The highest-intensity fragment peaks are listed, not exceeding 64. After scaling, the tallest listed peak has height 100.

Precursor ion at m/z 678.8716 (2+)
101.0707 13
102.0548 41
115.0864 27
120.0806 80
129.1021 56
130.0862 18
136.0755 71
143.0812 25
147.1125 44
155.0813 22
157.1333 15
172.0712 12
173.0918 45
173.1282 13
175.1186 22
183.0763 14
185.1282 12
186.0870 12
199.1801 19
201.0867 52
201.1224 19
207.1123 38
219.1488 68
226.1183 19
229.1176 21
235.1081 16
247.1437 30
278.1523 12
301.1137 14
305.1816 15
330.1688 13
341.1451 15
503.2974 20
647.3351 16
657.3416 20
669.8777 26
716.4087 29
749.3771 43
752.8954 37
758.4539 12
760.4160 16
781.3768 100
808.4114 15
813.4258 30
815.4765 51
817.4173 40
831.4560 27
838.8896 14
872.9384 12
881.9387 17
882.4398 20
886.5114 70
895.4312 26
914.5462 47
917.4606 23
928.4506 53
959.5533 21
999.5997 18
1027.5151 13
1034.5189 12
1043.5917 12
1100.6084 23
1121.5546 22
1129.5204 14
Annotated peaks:
mz,ion
147.1125,y1 +K
503.2974,y4 +GWI
716.4087,y6 +NV
815.4765,y7 +V
914.5462,y8 +V
1043.5917,y9 +E
1100.6084,y10 +G
143.0812,b2 +AA
129.1021,y1-H2O
130.0862,y1-NH3
115.0864,a2
102.0548,imm. E
Peptide: AANGEVVNVGWIK, probability 99%
PTMs: none; Elemental formula: C61H97N17O18; Monoisotopic mass: 1355.7197 Da; Mass error: +6.6 ppm; Neutral mass: 1355.729 Da

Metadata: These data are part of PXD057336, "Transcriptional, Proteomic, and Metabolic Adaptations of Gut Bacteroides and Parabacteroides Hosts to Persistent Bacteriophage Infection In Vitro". Digested with trypsin. Mass spectrometer: Orbitrap Exploris 480. Fragmentation method: HCD.